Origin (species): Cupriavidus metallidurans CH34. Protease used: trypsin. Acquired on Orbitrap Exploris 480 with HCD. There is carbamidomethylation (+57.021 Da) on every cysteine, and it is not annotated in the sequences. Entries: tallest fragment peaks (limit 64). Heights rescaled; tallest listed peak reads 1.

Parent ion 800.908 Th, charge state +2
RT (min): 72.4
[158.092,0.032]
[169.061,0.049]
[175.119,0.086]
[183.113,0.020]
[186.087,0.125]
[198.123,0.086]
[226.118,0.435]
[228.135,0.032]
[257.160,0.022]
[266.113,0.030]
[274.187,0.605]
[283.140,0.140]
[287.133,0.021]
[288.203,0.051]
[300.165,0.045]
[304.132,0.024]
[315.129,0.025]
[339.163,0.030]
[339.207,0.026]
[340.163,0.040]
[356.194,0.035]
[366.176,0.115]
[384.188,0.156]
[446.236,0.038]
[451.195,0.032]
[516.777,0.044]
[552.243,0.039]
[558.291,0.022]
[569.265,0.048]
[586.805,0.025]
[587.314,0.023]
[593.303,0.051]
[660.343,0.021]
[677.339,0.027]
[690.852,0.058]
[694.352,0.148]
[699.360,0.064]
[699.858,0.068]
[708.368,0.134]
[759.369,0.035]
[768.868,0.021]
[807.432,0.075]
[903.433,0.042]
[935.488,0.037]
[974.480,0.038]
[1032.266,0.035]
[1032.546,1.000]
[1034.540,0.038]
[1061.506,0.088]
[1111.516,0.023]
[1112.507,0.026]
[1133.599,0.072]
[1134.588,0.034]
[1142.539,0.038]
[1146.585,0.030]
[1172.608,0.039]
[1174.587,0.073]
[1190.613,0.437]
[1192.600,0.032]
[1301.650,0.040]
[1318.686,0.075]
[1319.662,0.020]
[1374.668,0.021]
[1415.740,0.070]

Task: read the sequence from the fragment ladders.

The 2+ precursor ion, m/z 800.908, has neutral mass 1599.801 Da.

From a start of water plus a proton (19.018), the y ions read from the C-terminal end:
y1 175.119: +156.101 = R
y2 274.187: +99.068 = V
y4 446.236: +172.049 = a gap that fits D + G (order open)
y5 593.303: +147.067 = F
y6 694.352: +101.049 = T
y7 807.432: +113.080 = L/I
y8 935.488: +128.056 = Q
y9 1032.546: +97.058 = P
y10 1133.599: +101.053 = T
y11 1190.613: +57.014 = G
y12 1318.686: +128.073 = Q
y13 1415.740: +97.054 = P
From the end of the y ladder to the whole peptide (MH+): 185.07 = a gap that fits A + N, or G + Q (order open)

The b ions, taken from the N-terminus, build up from a proton (1.007):
b2 186.087: +185.080 = a gap that fits A + N, or G + Q (order open)
b3 283.140: +97.053 = P
b? 569.265: +286.125 = a stretch that the mass alone does not identify

The steps fix {185.080}PQGTPQLTF{172.049}VR, where a mass stands for residues that they leave open. Each L may be isoleucine.

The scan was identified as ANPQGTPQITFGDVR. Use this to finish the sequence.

185.080 = AN (calculated 185.080)
172.049 = GD (calculated 172.048)
Total: 1599.801 Da calculated, 1599.801 Da from the precursor.

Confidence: secure
Identified fragments:
- a(2), 158.092
- b(2)-NH3, 169.061
- y(1), 175.119
- b(2), 186.087
- int PQ-CO, 198.123
- int PQ, 226.118
- y(2)-NH3, 257.160
- b(3)-NH3, 266.113
- y(2), 274.187
- b(3), 283.140
- int QGT, 287.133
- int NPQ, 340.163
- int PQGT, 384.188
- y(4), 446.236
- b(5)-NH3, 451.195
- y(9) 2+, 516.777
- b(6)-NH3, 552.243
- y(10)-H2O 2+, 558.291
- b(6), 569.265
- y(11)-H2O 2+, 586.805
- int PQITF, 587.314
- y(5), 593.303
- y(6), 694.352
- y(13)-H2O 2+, 699.360
- y(13)-NH3 2+, 699.858
- y(13) 2+, 708.368
- y(7), 807.432
- y(8), 935.488
- y(9), 1032.546
- y(10), 1133.599
- y(11)-H2O, 1172.608
- y(11), 1190.613
- y(12)-NH3, 1301.650
- y(12), 1318.686
- y(13), 1415.740